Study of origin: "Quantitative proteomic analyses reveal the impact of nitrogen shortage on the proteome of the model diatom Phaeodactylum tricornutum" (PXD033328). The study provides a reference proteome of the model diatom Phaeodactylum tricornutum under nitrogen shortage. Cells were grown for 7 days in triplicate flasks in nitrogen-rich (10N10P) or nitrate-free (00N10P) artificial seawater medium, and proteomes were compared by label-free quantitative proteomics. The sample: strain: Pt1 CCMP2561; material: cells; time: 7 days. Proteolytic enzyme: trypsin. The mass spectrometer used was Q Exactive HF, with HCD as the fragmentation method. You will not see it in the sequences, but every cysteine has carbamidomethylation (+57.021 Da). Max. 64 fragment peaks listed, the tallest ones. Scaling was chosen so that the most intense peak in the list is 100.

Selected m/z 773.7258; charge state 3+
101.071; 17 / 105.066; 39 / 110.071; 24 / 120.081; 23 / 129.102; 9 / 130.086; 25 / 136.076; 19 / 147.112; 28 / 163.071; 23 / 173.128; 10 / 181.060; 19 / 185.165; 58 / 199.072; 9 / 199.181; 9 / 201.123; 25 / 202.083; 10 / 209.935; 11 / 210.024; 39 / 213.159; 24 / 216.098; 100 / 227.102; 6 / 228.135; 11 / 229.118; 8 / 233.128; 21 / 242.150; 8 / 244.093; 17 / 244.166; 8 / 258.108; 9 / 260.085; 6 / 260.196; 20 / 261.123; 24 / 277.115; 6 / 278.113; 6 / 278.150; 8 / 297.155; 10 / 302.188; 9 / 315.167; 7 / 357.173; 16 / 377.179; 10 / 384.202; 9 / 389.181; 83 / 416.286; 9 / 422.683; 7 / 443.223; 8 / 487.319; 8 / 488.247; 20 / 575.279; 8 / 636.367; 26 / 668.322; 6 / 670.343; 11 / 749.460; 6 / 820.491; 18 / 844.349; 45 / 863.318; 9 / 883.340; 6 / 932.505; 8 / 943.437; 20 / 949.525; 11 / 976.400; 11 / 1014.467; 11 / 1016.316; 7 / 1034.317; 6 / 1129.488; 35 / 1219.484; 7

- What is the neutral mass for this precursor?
  Neutral mass = 3 × (m/z − 1.00728) = 2318.156 Da.

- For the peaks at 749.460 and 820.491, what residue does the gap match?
  Difference 71.031, in line with alanine (A) (residue mass 71.037).

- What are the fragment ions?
  y1 +K (147.112), y2 +I (260.196), y4 +GV (416.286), y6 +GY (636.367), y7 +I (749.460), y8 +A (820.491), y9 +E (949.525), b3 +VFH (384.202), b9 (844.349), b9^2 (422.683), b10 +V (943.437), b11 +A (1014.467), b12 +D (1129.488), y1-18 (129.102), y1-17 (130.086), y9-17 (932.505), internal-GGS (202.083), internal-AIG (242.150), internal-GSD (260.085), internal-GYG (278.113), internal-DIQ (357.173), internal-GYGV (377.179), Q immonium (101.071), H immonium (110.071), F immonium (120.081), Y immonium (136.076)

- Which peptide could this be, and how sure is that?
  VFHGGSGSDVADIQEAIGYGVIK
Estimated probability: 0.99

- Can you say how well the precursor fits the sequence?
  Error in ppm: +0.6 (calculated m/z 773.7254).

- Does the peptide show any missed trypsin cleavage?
  None.

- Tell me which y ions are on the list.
  y1, y2, y4, y6, y7, y8 and y9.